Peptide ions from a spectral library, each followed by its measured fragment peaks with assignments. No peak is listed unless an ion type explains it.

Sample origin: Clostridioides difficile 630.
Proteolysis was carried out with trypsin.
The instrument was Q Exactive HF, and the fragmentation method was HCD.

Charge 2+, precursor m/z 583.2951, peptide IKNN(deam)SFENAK
120.08 20 imm(F)
129.10 100 y(1)-H2O
130.09 7 y(1)-NH3
147.11 9 y(1)
218.15 13 y(2)
242.18 6 b(2)
315.17 1 y(3)-NH3
332.19 5 y(3)
356.23 4 b(3)
461.23 3 y(4)
471.26 1 b(4)
518.24 5 y(9)-NH3++
526.75 14 y(9)++
608.30 3 y(5)
695.34 12 y(6)
810.36 12 y(7)
906.40 4 y(8)-H2O
907.38 8 y(8)-NH3
924.41 35 y(8)
1052.50 2 y(9)
Conf.: firm, 99%

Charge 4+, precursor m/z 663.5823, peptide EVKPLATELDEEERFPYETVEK
102.06 45 a(1)
120.08 29 imm(F)
129.10 91 y(1)-H2O
130.09 32 y(1)-NH3
136.08 98 imm(Y)
147.11 51 y(1)
183.15 12 int. PL-CO
201.12 36 a(2)
203.10 15 int. TE-CO
211.14 11 int. PL
229.12 17 b(2)
231.10 22 int. TE
258.14 52 y(2)-H2O
276.15 43 y(2)
282.18 13 int. PLA
339.20 7 b(3)-H2O
375.22 26 y(3)
476.27 27 y(4)
549.34 35 b(5)-H2O
584.81 7 y(9)++
605.32 13 y(5)
620.38 42 b(6)-H2O
638.39 14 b(6)
649.33 27 y(10)++
713.84 26 y(11)++
721.43 19 b(7)-H2O
769.37 16 y(12)-H2O++
778.37 47 y(12)++
835.88 100 y(13)++
850.47 31 b(8)-H2O
865.43 22 y(7)
868.48 16 b(8)
892.43 53 y(14)++
947.94 7 y(15)-H2O++
948.44 12 y(15)-NH3++
956.94 13 y(15)++
Conf.: firm, 99%